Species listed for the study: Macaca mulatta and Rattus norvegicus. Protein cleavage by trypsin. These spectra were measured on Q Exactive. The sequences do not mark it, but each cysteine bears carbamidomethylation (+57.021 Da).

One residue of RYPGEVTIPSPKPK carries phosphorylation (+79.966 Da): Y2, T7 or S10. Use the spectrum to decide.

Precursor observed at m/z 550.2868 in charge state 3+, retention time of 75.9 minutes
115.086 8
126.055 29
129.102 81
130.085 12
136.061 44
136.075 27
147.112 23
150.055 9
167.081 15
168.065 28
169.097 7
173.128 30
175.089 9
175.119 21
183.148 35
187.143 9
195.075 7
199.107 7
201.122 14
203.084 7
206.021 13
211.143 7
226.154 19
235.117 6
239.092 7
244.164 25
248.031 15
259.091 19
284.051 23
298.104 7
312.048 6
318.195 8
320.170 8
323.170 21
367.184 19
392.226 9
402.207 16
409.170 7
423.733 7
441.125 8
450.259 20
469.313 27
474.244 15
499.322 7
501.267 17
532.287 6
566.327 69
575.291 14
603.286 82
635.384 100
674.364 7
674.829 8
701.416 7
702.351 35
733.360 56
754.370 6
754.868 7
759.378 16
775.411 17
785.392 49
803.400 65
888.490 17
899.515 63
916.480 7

Evidence: y6^2+ at 367.184, y6 at 733.360 and b7 at 803.400. Fits S10. Does not fit T7. Evidence: b5 at 603.286, y6 at 733.360 and b7 at 803.400. Fits S10. Does not fit Y2. So it is S10: RYPGEVTIPS(ph)PKPK.

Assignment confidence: very high
Explained peaks:
y1: 147.112
y2: 244.164
y4: 469.313
y6: 733.360
y6^2+: 367.184
b2: 320.170
b4: 474.244
b5: 603.286
b6: 702.351
b7: 803.400
b7^2+: 402.207
b8: 916.480
y1-H2O: 129.102
y1-NH3: 130.085
y2-H2O: 226.154
y6-H3PO4: 635.384
y6-H3PO4^2+: 318.195
b7-H2O: 785.392
a5: 575.291
a6: 674.364
a7: 775.411
a8: 888.490
internal VT-CO: 173.128
internal IP-CO: 183.148
internal VT: 201.122
internal IP: 211.143
immonium Y: 136.075